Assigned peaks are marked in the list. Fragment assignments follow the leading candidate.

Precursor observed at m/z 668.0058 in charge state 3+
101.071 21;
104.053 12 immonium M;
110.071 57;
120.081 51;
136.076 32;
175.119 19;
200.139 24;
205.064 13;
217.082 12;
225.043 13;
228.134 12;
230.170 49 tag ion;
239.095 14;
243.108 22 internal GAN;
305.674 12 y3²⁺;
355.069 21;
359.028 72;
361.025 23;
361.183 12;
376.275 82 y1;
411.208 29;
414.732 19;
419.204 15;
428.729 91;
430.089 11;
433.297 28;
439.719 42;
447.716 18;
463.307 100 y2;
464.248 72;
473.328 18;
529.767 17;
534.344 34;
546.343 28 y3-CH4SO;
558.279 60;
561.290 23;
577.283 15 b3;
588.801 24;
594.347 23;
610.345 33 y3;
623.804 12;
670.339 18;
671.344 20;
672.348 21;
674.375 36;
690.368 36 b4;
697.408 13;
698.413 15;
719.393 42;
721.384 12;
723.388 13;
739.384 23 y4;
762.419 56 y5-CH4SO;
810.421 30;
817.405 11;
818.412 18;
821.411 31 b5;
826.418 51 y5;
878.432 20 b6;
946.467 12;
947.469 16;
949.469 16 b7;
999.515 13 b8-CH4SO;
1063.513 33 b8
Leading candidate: [+229.1629]-M[+15.9949]AEIMGANISEM[+15.9949]SK[+229.1629]
Confidence: 0.55
Runners-up: [+229.1629]-MAEIM[+15.9949]GANISEM[+15.9949]SK[+229.1629] 0.40
Positional isomers that this scan does not fully resolve.
Protein's organism: Oceanidesulfovibrio marinus
Looks chimeric with: [+229.1629]-YNYFQQQTYTGK[+229.1629], charge 3, m/z 667.02; its peaks: 433.297 (y2), 534.344 (y3), 670.339 (b3), 697.408 (y4), 817.405 (b4)

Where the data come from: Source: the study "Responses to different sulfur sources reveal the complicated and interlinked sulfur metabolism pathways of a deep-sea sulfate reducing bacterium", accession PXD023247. The biological material was derived from Oceanidesulfovibrio marinus. Sample conditions: run type: fraction series; strain: CS1; material: cells. Proteins were digested with trypsin. Fragmentation: HCD; instrument: Q Exactive Plus.